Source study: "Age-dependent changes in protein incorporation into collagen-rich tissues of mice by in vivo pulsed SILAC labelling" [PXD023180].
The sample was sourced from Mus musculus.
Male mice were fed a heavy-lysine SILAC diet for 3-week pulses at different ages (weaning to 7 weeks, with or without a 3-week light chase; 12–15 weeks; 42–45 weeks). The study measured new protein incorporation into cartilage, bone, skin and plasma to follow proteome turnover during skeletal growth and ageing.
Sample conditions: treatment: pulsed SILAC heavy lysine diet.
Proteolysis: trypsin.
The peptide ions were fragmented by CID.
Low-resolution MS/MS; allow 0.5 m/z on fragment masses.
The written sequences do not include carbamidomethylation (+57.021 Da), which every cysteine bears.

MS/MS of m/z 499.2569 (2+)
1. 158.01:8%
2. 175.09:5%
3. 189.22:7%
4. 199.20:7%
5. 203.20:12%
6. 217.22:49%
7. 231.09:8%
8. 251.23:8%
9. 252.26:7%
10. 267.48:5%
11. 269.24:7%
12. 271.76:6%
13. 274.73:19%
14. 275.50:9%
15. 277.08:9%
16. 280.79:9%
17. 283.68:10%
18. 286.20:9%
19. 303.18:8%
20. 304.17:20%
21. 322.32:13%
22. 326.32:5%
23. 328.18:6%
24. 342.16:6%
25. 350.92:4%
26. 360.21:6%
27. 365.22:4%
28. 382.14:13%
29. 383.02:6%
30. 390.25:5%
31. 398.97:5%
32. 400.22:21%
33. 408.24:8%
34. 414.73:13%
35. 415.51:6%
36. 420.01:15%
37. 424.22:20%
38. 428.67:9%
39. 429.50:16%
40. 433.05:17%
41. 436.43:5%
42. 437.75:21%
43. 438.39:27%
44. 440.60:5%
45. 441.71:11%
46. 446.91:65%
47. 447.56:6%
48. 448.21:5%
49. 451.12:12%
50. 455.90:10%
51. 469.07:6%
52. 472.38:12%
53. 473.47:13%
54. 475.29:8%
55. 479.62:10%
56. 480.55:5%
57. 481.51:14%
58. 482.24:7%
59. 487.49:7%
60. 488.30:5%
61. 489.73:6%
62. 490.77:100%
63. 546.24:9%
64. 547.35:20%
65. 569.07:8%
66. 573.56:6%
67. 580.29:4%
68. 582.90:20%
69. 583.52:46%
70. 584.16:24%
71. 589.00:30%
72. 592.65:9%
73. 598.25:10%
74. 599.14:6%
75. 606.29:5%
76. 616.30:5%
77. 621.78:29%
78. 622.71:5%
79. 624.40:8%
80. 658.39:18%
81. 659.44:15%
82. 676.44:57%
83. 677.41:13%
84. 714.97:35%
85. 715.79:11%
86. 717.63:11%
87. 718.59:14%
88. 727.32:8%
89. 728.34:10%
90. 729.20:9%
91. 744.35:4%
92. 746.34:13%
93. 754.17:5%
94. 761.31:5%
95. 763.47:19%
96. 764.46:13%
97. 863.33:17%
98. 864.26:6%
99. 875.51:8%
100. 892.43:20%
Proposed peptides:
- K[+6.0201]K[+6.0201]MFESES, 0.99
Elemental formula: C30[13C]12H68N10O15S | Theoretical neutral mass: 996.4989 Da | Explained intensity: 25% | Cleavages seen: 7 of 7 | Species: Mus musculus | Residues the ladder does not order: none
Labelled peaks:
251.23  b2-H2O
269.24  b2
382.14  b3-H2O or b6 2+
400.22  b3
446.91  b7 2+
451.12  y4
547.35  b4
580.29  y5-H2O
598.25  y5
658.39  b5-H2O
676.44  b5
677.41  b5 isotope
746.34  b6-NH3
763.47  b6
863.33  y7
864.26  y7 isotope
875.51  b7-NH3
892.43  b7